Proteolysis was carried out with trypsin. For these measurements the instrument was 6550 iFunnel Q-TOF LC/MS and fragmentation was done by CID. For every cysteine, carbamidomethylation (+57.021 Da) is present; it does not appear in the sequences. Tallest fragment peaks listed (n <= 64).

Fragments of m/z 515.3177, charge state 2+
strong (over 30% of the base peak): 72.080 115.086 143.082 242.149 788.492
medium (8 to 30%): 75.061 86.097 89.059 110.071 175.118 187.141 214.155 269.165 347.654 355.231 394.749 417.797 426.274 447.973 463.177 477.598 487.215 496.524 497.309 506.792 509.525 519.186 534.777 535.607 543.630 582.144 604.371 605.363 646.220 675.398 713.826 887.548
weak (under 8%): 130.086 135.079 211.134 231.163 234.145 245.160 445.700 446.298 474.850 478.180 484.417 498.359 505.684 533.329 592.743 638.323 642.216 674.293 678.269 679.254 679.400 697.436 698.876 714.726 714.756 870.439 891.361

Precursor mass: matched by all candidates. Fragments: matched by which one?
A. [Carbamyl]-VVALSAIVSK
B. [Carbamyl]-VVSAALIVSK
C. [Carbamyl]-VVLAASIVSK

Best fit: C
Matched b and y fragment ions: 10 for A, 8 for B and 14 for C.

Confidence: 90%
Annotated peaks: 234.145 y(2), 446.298 y(4), 533.329 y(5), 604.371 y(6), 675.398 y(7), 788.492 y(8), 394.749 y(8)(2+), 887.548 y(9), 143.082 b(1), 242.149 b(2), 355.231 b(3), 426.274 b(4), 497.309 b(5), 697.436 b(7), 130.086 y(1)-NH3, 115.086 a(1), 214.155 a(2), 72.080 V immonium, 86.097 L/I immonium